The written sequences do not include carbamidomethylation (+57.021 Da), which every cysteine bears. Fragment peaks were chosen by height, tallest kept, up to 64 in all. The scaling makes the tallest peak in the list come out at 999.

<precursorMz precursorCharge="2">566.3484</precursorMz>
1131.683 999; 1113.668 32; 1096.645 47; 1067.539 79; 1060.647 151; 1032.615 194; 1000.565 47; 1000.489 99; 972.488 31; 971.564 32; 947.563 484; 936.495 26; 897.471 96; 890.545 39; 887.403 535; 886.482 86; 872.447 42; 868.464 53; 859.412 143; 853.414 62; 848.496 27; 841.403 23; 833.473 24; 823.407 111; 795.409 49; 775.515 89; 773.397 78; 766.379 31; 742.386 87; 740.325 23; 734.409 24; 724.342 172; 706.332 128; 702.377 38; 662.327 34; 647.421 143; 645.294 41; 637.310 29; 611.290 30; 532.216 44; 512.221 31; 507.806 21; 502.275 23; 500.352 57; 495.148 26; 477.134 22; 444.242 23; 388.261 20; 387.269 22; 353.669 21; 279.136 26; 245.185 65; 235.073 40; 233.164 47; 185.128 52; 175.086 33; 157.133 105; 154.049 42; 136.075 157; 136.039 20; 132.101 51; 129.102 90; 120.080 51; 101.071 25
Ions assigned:
* 120.080 = immonium F
* 157.133 = a2
* 185.128 = b2
* 387.269 = y3
* 388.261 = y6++
* 500.352 = y4
* 507.806 = b9++
* 647.421 = y5
* 775.515 = y6
* 890.545 = y7
* 947.563 = y8
* 1060.647 = y9
* 1131.683 = p
Sequence: ALGDKFLLRV, 99%
Mods: none | Calculated mass: 1130.6812 Da | Mass error: +0.9 ppm | Explained intensity: 40% | Cleavages seen: 8 of 9 | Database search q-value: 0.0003 | Protein match: Myosin-binding protein H (MYBPH, Q13203) | Stretches of unproven order: L8-R9

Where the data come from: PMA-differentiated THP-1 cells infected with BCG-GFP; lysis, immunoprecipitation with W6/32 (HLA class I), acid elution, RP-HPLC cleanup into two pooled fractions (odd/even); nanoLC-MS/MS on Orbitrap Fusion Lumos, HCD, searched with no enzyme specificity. Sample details: organism: Homo sapiens infected with Mycobacterium bovis BCG; strain: THP-1; material: macrophage-like cells (PMA-differentiated); treatment: infection with BCG-GFP; extract: HLA class I-bound peptides (W6/32 immunoprecipitation); fraction: pooled odd HPLC fractions. The analysis was done without digesting the sample with a protease. What were the spectra measured on? Orbitrap Fusion Lumos.